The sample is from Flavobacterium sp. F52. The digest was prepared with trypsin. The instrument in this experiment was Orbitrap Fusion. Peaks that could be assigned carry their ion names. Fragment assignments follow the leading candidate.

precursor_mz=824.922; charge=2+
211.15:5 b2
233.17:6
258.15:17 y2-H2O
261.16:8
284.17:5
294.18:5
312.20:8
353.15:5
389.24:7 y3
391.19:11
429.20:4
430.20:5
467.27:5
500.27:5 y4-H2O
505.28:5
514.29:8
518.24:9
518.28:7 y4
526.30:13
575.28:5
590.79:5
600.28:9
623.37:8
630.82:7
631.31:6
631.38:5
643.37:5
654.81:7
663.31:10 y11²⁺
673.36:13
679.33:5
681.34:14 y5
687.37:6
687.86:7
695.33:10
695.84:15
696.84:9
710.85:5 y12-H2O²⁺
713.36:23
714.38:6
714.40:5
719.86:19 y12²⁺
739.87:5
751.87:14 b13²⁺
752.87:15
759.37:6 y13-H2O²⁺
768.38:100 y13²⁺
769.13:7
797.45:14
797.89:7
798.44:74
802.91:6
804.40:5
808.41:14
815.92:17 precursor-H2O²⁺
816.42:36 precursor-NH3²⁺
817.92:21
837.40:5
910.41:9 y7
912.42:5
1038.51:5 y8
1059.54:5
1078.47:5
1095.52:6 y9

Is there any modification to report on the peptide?
No, none.

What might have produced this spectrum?
IPLTEGKNDYELEK
Estimated confidence: confident